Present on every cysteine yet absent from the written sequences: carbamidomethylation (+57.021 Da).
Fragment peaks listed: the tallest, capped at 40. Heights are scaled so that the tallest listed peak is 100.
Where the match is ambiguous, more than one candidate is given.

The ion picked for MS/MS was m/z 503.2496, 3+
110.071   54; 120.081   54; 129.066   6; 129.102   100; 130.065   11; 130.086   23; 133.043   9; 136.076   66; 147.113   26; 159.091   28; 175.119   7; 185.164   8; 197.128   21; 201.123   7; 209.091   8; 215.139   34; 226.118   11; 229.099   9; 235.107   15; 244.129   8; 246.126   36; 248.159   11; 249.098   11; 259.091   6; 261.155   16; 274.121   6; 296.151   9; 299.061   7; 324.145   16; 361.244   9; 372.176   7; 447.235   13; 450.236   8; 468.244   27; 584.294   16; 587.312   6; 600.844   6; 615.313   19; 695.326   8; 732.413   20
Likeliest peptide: ELKDFYQHWNK
ID confidence: 90%
Modified residues: none | Precursor error: +0.9 ppm | Explained intensity: 68% | Cleavages seen: 4 of 10 | Protein: Microtubule-associated protein futsch,Electromotor neuron-associated protein 2 (MEDL_48354, A0A8S3TQ29) | Protein positions: 402-412 | Neutral mass: 1506.727 Da
Assigned peaks: 147.113 -> y1, 261.155 -> y2, 447.235 -> y3, 584.294 -> y4, 129.102 -> y1-H2O, 130.086 -> y1-NH3, 244.129 -> y2-NH3, 695.326 -> y5-NH3, 468.244 -> b4-H2O, 615.313 -> b5-H2O, 215.139 -> a2, 296.151 -> int HW-CO, 324.145 -> int HW, 110.071 -> imm(H), 120.081 -> imm(F), 136.076 -> imm(Y), 159.091 -> imm(W)

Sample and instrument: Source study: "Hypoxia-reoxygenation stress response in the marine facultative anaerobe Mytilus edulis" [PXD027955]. The biological material was derived from Mytilus edulis. Proteins were digested with trypsin. MS used: Q Exactive.